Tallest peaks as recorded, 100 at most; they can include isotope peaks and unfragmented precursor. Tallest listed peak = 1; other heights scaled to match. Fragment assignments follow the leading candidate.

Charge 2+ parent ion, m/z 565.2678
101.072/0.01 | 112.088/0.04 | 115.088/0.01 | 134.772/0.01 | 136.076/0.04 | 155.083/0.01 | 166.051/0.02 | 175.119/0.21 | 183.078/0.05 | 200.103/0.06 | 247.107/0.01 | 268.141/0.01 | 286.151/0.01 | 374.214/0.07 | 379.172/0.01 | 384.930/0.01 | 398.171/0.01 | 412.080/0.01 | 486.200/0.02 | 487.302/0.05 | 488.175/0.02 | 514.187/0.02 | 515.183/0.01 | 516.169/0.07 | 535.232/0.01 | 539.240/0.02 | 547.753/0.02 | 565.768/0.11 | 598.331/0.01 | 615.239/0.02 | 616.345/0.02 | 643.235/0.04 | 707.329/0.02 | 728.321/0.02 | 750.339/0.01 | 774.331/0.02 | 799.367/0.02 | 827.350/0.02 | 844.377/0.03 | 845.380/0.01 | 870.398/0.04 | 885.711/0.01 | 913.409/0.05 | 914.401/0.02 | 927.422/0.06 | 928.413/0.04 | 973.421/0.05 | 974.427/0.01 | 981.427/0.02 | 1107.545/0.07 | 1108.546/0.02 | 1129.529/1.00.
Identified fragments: 175.119 (y(1) +R); 374.214 (y(3) +AQ); 487.302 (y(4) +I); 616.345 (y(5) +E); 200.103 (b(2) +AQ); 514.187 (b(4) +YE(na)); 643.235 (b(5) +E); 827.350 (b(7) +IA); 286.151 (y(2)-NH3); 598.331 (y(5)-H2O); 750.339 (y(6)-NH3); 913.409 (y(7)-NH3); 183.078 (b(2)-NH3); 486.200 (a(4)); 615.239 (a(5)); 1129.529 (parent); 101.072 (imm(Q)); 112.088 (imm(R-NH3)); 136.076 (imm(Y))
Matches: {"AQYEEIAQR, carrying a sodium ion in place of a proton (+21.982 Da) at an undetermined site": "90%"}

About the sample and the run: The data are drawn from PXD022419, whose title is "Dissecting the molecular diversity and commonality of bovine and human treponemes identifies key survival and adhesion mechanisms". Experimental condition: material: cell pellet. The digestion used trypsin. Instrument used: Q Exactive.